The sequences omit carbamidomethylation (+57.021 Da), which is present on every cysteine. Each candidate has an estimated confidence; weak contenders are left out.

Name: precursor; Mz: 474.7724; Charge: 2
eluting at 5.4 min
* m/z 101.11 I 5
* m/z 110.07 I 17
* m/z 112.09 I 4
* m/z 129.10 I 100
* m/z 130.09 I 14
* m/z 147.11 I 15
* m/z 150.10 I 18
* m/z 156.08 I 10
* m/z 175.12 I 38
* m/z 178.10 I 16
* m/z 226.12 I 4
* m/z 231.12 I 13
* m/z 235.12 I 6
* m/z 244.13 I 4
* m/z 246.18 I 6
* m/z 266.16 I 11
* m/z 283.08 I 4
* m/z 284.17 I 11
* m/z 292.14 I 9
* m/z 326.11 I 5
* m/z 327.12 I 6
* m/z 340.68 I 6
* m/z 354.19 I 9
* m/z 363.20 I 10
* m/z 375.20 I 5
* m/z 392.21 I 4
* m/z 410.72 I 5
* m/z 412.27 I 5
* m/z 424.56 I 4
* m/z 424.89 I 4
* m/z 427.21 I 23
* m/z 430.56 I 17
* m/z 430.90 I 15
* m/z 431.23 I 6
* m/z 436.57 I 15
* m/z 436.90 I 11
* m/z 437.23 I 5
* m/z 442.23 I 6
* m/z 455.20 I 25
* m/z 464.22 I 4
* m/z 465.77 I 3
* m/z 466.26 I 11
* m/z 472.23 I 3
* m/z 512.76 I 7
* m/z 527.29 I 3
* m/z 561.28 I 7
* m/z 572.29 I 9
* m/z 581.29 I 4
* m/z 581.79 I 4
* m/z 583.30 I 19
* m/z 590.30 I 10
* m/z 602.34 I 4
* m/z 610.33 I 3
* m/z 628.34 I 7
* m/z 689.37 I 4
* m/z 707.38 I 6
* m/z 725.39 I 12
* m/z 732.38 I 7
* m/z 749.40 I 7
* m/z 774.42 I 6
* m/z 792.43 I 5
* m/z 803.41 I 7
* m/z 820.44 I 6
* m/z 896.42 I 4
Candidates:
  KAFAEARR | firm, 99%
PTMs: none
Chemical formula: C41H69N15O11
Error: +0.2 ppm
Intensity explained: 16%
Backbone bonds with an ion: 4 of 7
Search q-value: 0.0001
Protein's organism: Homo sapiens
Ion assignments: 101.11: a1, 112.09: Imm-R-NH3, 175.12: y1, 375.20: y6++, 410.72: y7++, 465.77: parent-H2O++, 466.26: parent-NH3++, 602.34: y5, 732.38: y6-NH3, 749.40: y6, 774.42: b7, 803.41: y7-NH3, 820.44: y7

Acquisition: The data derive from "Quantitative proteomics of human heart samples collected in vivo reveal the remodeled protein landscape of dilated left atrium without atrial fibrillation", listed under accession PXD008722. organism=Homo sapiens. The sample: material: right atrium biopsy; clinical group: mitral valve regurgitation; fraction: 4. Digest: trypsin. Fragmentation was carried out by HCD, with Q Exactive as the instrument.